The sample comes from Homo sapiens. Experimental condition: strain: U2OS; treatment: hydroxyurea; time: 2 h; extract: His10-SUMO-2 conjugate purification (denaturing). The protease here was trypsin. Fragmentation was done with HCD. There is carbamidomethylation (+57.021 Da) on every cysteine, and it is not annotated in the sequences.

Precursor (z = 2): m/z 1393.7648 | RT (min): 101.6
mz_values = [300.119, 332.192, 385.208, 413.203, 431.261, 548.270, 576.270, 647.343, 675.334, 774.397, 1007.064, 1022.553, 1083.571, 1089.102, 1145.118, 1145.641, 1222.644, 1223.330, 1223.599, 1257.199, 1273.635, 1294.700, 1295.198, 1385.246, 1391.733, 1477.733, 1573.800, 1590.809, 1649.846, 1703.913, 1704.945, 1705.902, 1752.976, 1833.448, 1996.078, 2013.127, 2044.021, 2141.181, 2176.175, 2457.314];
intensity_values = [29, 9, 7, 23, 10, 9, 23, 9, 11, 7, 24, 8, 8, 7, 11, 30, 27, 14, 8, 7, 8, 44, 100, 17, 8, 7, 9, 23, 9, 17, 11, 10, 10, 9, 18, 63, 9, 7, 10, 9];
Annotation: 332.192 -> y3, 431.261 -> y4, 647.343 -> y6, 1273.635 -> y11, 1590.809 -> y14, 1703.913 -> y15, 2013.127 -> y18, 1007.064 -> y18++, 2176.175 -> y19, 1145.118 -> y20++, 1294.700 -> y23++, 774.397 -> b7, 1573.800 -> y14-NH3, 1996.078 -> y18-NH3, 1385.246 -> parent-NH3++, 300.119 -> internal-PSD, 413.203 -> internal-PSDL, 576.270 -> internal-PSDLY, 1295.198 -> y23++ isotope
ID: VVPSDLYPLVLGFLRDNQLSEVANK
Conf.: 90%
Alternatives: none
Modifications: none; Molecular formula: C127H204N32O38; Monoisotopic mass: 2785.5014 Da; Mass error: +4.9 ppm; Share of listed intensity explained: 67%; Observed mass: 2785.515 Da